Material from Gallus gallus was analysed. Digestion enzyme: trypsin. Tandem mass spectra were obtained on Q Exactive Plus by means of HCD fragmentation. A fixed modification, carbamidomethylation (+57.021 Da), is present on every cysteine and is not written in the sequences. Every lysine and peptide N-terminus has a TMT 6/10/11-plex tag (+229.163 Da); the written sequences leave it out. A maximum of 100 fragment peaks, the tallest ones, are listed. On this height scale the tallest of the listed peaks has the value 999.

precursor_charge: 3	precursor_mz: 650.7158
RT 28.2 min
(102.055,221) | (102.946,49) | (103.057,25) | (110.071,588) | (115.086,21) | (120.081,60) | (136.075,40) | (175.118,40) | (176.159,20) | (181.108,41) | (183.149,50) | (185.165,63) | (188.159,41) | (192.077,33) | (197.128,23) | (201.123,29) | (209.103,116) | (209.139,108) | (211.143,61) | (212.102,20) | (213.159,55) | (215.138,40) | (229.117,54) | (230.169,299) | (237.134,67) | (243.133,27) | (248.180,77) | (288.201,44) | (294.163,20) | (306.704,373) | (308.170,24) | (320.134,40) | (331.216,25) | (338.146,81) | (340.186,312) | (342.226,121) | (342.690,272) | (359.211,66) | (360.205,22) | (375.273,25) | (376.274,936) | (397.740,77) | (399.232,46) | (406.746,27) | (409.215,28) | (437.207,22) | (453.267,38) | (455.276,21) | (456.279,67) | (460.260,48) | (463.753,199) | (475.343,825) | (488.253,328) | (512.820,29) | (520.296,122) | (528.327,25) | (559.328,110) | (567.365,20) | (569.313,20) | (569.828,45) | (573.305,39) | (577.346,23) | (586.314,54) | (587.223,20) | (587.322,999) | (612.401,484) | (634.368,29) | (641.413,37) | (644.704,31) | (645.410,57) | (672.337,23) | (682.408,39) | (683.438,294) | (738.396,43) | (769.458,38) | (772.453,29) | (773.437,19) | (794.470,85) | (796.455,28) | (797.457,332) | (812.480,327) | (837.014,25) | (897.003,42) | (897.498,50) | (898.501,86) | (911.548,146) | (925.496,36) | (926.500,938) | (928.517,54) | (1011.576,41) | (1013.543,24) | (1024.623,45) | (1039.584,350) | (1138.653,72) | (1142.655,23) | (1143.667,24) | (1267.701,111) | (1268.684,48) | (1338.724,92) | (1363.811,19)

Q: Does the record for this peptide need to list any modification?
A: Negative.

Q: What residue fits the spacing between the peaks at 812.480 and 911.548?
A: The gap is 99.068, which matches valine (V), residue mass 99.068.

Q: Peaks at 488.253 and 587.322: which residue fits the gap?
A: gap=99.069; residue=valine (V); residue mass=99.068

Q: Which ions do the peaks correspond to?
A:
376.274	y1+ +K
475.343	y2+ +V
612.401	y3+ +H
306.704	y3++
683.438	y4+ +A
342.226	y4++
812.480	y5+ +E
406.746	y5++
911.548	y6+ +V
456.279	y6++
1024.623	y7+ +L
512.820	y7++
577.346	y8++ +E
1363.811	y10+ +PL
682.408	y10++
455.276	y10+++
359.211	b1+ +E
488.253	b2+ +E
587.322	b3+ +V
797.457	b5+ +PL
926.500	b6+ +E
1039.584	b7+ +L
1138.653	b8+ +V
1267.701	b9+ +E
1338.724	b10+ +A
738.396	b11++ +H
794.470	y5-H2O+
397.740	y5-H2O++
569.313	b3-H2O+
331.216	a1+
460.260	a2+
559.328	a3+
769.458	a5+
898.501	a6+
644.704	p-H2O+++
181.108	internal-AH-CO
183.149	internal-PL-CO
185.165	internal-LV-CO
197.128	internal-VP
201.123	internal-EV-CO
209.103	internal-AH
209.139	internal-HV-CO
211.143	internal-PL
213.159	internal-LV
215.138	internal-LE-CO
229.117	internal-EV
237.134	internal-HV
243.133	internal-LE
308.170	internal-AHV
320.134	internal-EAH-H2O
338.146	internal-EAH
340.186	internal-PLE
453.267	internal-PLEL
102.055	immonium E
110.071	immonium H
230.169	tag ion
103.057	immonium E iso1

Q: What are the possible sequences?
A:
  EEVPLELVEAHVK (0.99)